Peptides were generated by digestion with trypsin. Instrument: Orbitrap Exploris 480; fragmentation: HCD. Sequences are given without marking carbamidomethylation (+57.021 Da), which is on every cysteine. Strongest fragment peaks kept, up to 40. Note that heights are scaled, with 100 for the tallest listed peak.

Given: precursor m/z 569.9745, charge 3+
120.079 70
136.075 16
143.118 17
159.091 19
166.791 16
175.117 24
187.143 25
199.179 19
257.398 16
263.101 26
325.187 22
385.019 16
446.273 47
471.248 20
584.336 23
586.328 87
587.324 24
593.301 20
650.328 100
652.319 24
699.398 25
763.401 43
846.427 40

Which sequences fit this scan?
LTQQLFDVLGM(+15.99)AVTR
Match confidence: 0.99
Lower-ranked matches: none found

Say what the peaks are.
* 120.079 = Imm-F
* 175.117 = y1
* 187.143 = a2
* 263.101 = internal FD
* 325.187 = b3-18
* 446.273 = y4
* 471.248 = b4
* 584.336 = b5
* 586.328 = y6-64
* 593.301 = y5
* 650.328 = y6
* 763.401 = y7
* 846.427 = b7

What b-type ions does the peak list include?
b4, b5 and b7.